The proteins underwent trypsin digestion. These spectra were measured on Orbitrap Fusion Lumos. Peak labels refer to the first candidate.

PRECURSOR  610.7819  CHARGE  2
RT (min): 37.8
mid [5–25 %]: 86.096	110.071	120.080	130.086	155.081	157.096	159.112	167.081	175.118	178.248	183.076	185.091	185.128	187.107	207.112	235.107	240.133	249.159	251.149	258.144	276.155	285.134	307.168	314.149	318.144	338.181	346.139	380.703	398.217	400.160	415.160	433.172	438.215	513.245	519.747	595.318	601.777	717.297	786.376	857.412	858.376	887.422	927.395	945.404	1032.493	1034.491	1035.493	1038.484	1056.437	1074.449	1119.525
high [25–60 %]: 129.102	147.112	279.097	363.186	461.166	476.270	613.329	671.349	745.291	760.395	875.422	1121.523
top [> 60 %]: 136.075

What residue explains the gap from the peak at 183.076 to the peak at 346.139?
The step is 163.063; tyrosine (Y) has residue mass 163.063 and matches it.

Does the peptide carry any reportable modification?
Yes. Modification entry: cyclisation to pyroglutamate on the N-terminus.

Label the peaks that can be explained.
y1 at 147.112, y2 at 276.155, y3 at 363.186, y4 at 476.270, y5 at 613.329, y5^2 at 307.168, y6 at 760.395, y6^2 at 380.703, y7 at 875.422, y7^2 at 438.215, y8 at 1038.484, y8^2 at 519.747, b2 at 183.076, b3 at 346.139, b4 at 461.166, b6 at 745.291, b7 at 858.376, b8 at 945.404, b9 at 1074.449, y1-H2O at 129.102, y1-NH3 at 130.086, y2-H2O at 258.144, y5-H2O at 595.318, y7-H2O at 857.412, b8-H2O at 927.395, b9-H2O at 1056.437, a2 at 155.081, a3 at 318.144, a4 at 433.172, a6 at 717.297, precursor-H2O^2 at 601.777, internal AY-CO at 207.112, internal AY at 235.107, internal HL at 251.149, internal YD at 279.097, internal FH at 285.134, internal HLS at 338.181, internal FHL at 398.217, internal DFH at 400.160, internal DFHL at 513.245, Imm-L/I at 86.096, Imm-H at 110.071, Imm-F at 120.080, Imm-Y at 136.075

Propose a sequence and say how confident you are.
{"[-17.0265]-QAYDFHLSEK": "high, 99%"}

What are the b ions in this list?
b2, b3, b4, b6, b7, b8 and b9.

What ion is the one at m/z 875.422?
Ion y7 is the peak at m/z 875.422: the last 7 residues (DFHLSEK), charge 1+.

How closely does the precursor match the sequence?
m/z (calc) = 610.7828; error = -1.4 ppm.